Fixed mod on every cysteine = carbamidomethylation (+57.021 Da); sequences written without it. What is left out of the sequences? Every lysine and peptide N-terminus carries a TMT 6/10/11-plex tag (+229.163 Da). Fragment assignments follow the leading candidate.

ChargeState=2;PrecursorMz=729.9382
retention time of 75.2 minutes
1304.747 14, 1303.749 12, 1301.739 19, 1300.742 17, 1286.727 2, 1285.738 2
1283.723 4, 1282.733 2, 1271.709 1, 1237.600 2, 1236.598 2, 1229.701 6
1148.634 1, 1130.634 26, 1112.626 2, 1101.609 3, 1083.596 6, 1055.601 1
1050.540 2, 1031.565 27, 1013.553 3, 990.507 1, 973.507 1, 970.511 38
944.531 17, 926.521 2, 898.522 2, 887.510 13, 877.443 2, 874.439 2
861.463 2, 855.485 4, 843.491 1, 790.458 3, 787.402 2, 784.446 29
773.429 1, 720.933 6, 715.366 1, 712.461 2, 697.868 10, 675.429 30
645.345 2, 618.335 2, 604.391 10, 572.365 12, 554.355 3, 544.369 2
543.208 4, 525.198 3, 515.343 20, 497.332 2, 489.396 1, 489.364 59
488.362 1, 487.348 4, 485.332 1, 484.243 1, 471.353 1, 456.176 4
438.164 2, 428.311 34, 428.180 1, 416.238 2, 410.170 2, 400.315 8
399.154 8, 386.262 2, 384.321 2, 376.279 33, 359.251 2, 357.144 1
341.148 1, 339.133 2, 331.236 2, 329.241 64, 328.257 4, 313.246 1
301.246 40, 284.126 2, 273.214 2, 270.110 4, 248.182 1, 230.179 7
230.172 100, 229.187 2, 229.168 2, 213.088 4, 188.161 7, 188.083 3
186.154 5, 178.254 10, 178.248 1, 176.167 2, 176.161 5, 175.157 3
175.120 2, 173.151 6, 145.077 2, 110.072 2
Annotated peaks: 376.279 is y1, 489.364 is y2, 604.391 is y3, 675.429 is y4, 790.458 is y5, 887.510 is y6, 944.531 is y7, 1031.565 is y8, 1130.634 is y9, 329.241 is b1, 428.311 is b2, 515.343 is b3, 572.365 is b4, 784.446 is b6, 855.485 is b7, 970.511 is b8, 1083.596 is b9, 359.251 is y1-NH3, 471.353 is y2-H2O, 773.429 is y5-NH3, 926.521 is y7-H2O, 1013.553 is y8-H2O, 1112.626 is y9-H2O, 497.332 is b3-H2O, 554.355 is b4-H2O, 301.246 is a1, 400.315 is a2, 487.348 is a3, 544.369 is a4, 1055.601 is a9, 720.933 is precursor-H2O^2, 213.088 is int(PD), 270.110 is int(GPD), 284.126 is int(PDA), 341.148 is int(GPDA), 357.144 is int(SGPD), 399.154 is int(PDAD), 230.172 is tag ion
Candidate peptides: {"VVSGPDADIK": "99%"}
PTMs: only the fixed ones
Theoretical neutral mass: 1457.8495 Da
Backbone bonds with an ion: 9 of 9
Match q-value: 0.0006
Precursor neutral mass: 1457.862 Da
Peptide ends: one end was not made by the enzyme
Stretches of unproven order: none

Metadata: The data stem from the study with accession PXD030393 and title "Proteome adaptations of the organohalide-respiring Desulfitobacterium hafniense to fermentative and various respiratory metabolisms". The sample originates from Desulfitobacterium hafniense DCB-2. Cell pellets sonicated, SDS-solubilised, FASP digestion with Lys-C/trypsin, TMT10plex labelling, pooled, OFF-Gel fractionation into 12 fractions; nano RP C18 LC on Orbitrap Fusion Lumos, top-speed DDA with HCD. Conditions of this sample: strain: DCB-2; material: cells; extract: OFF-Gel peptide fraction; fraction: 01. Protease for the digest: trypsin. The instrument was Orbitrap Fusion Lumos, and the fragmentation method was HCD.